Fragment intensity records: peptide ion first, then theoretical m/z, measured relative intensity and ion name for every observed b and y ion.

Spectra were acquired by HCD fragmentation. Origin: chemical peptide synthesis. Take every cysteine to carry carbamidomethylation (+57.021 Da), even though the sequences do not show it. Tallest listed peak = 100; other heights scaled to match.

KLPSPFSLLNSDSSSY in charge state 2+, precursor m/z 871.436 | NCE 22
[182.081:38] "y1+"
[242.186:44] "b2+"
[269.113:100] "y2+"
[356.145:28] "y3+"
[426.271:51] "b4+"
[443.177:18] "y4+"
[523.324:2] "b5+"
[549.321:2] "b10++"
[558.204:9] "y5+"
[592.837:4] "b11++"
[645.236:28] "y6+"
[650.351:21] "b12++"
[670.392:26] "b6+"
[693.867:32] "b13++"
[737.383:19] "b14++"
[757.424:20] "b7+"
[759.279:40] "y7+"
[780.899:39] "b15++"
[870.508:54] "b8+"
[872.363:34] "y8+"
[983.592:89] "b9+"
[985.447:9] "y9+"
[1072.479:13] "y10+"
[1097.635:44] "b10+"
[1184.667:18] "b11+"
[1219.548:2] "y11+"
[1299.694:35] "b12+"
[1316.600:37] "y12+"
[1386.726:38] "b13+"
[1403.633:5] "y13+"
[1473.758:35] "b14+"
[1500.685:44] "y14+"
[1560.790:6] "b15+"

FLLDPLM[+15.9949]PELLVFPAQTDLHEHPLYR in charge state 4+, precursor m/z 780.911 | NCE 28
[175.119:2] "y1+"
[261.160:13] "b2+"
[374.244:3] "b3+"
[489.271:8] "b4+"
[526.267:26] "y13+++"
[532.785:2] "y8++"
[548.319:5] "y4+"
[575.290:19] "y14+++"
[640.823:2] "y10++"
[685.378:3] "y5+"
[699.408:12] "b6+"
[704.852:4] "y11++"
[740.371:9] "y12++"
[759.067:9] "y19+++"
[788.897:100] "y13++"
[814.421:2] "y6+"
[846.443:20] "b7+"
[862.431:44] "y14++"
[878.125:8] "y22+++"
[911.965:24] "y15++"
[951.480:3] "y7+"
[968.507:13] "y16++"
[1025.049:7] "y17++"
[1064.564:4] "y8+"
[1072.538:8] "b9+"
[1138.097:12] "y19++"
[1185.622:14] "b10+"
[1298.706:9] "b11+"
[1397.775:5] "b12+"

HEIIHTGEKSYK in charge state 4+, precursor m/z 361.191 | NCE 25
[147.113:49] "y1+"
[199.108:26] "y3++"
[247.142:2] "b4++"
[263.155:11] "y4++"
[267.109:51] "b2+"
[310.176:45] "y2+"
[315.672:59] "b5++"
[317.163:31] "y8+++"
[349.186:11] "b9+++"
[354.857:4] "y9+++"
[356.187:35] "y6++"
[366.195:37] "b6++"
[378.196:13] "b10+++"
[380.193:96] "b3+"
[392.552:5] "y10+++"
[394.706:42] "b7++"
[397.208:100] "y3+"
[406.711:87] "y7++"
[432.551:42] "b11+++"
[435.566:2] "y11+++"
[459.227:74] "b8++"
[475.241:50] "y8++"
[493.277:74] "b4+"
[523.275:27] "b9++"
[525.303:11] "y4+"
[531.783:9] "y9++"
[566.791:6] "b10++"
[588.325:1] "y10++"
[630.336:8] "b5+"
[654.346:5] "y5+"
[711.367:12] "y6+"
[731.383:1] "b6+"
[812.415:7] "y7+"
[917.448:3] "b8+"